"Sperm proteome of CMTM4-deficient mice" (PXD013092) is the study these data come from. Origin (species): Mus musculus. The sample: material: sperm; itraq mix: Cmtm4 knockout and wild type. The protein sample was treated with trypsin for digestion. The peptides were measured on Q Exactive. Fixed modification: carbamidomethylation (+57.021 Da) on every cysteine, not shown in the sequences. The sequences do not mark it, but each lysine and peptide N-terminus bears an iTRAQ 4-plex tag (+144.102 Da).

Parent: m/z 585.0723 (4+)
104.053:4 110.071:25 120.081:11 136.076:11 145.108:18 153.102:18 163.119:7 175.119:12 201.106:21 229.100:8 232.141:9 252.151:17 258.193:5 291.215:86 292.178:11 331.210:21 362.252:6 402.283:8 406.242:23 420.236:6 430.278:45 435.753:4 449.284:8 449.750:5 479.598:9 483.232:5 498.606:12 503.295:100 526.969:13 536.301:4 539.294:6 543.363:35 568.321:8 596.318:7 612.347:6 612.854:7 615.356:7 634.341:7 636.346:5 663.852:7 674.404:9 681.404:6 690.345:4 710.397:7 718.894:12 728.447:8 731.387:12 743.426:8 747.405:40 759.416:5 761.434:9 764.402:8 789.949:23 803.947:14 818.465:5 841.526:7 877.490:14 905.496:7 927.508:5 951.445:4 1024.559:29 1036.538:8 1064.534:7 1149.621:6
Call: SVVLMSHLGRPDGIPMPDK
Certainty: near certain, 99%
Could also be: -
Modifications: only the fixed ones
Formula: C97[13C]6H173N27[15N]2O28S2
Calculated mass: 2336.2588 Da
Explained intensity: 65%
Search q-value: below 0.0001
From protein: Phosphoglycerate kinase 2 (Pgk2, P09041)
Position in protein: 57-75
Species: Mus musculus
Precursor neutral mass: 2336.260 Da
Order not fixed by the main ion series: G9-R10, P11-D12
Assignments: 104.053 -> imm(M); 110.071 -> imm(H); 145.108 -> tag ion; 201.106 -> PM-CO internal; 229.100 -> PM internal; 232.141 -> b1; 252.151 -> y3++; 291.215 -> y1; 331.210 -> b2; 402.283 -> a3; 406.242 -> y2; 430.278 -> b3; 449.750 -> b7++; 479.598 -> b12+++; 498.606 -> b13+++; 503.295 -> y3; 536.301 -> b14+++; 543.363 -> b4; 612.854 -> b10++; 634.341 -> y4; 663.852 -> y11++; 674.404 -> b5; 718.894 -> b12++; 731.387 -> y5; 743.426 -> b6-H2O; 747.405 -> b13++; 761.434 -> b6; 803.947 -> b14++